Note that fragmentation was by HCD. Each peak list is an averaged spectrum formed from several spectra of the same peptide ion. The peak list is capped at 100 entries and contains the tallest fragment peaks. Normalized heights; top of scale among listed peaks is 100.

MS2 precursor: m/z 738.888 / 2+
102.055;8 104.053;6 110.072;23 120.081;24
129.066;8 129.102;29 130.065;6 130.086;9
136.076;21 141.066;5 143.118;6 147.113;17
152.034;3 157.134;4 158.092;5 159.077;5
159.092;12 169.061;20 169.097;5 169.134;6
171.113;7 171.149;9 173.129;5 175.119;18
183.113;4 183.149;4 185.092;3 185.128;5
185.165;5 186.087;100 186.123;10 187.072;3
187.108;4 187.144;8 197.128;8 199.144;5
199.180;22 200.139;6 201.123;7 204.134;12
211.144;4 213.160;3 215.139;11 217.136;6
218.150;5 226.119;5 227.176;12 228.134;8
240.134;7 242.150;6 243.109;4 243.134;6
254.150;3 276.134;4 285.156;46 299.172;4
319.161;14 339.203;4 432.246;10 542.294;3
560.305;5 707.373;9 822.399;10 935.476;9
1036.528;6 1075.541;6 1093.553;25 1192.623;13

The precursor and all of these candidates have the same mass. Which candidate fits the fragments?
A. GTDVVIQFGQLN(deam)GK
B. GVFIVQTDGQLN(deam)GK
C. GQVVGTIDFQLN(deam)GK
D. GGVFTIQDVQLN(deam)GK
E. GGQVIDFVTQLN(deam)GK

It's C: GQVVGTIDFQLN(deam)GK. Looking at matched b and y ions, we get 6 for A, 5 for B, 14 for C, 5 for D and 6 for E.

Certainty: 99%
Matched peaks: y1 +K (147.11) | y2 +G (204.13) | y3 +N(deam) (319.16) | y4 +L (432.25) | y5 +Q (560.31) | y6 +F (707.37) | y7 +D (822.40) | y8 +I (935.48) | y9 +T (1036.53) | y10 +G (1093.55) | y11 +V (1192.62) | b2 +GQ (186.09) | b3 +V (285.16) | b6 +VGT (542.29) | y1-H2O (129.10) | y1-NH3 (130.09) | y2-H2O (186.12) | y2-NH3 (187.11) | y10-H2O (1075.54) | b2-NH3 (169.06) | a2 (158.09) | int GT-H2O (141.07) | int GT (159.08) | int VV-CO (171.15) | int TI-CO (187.14) | int TI-H2O (197.13) | int VV (199.14) | int QV-CO (200.14) | int TI (215.14) | int QV (228.13) | int QL (242.15) | int FQ (276.13) | F immonium (120.08)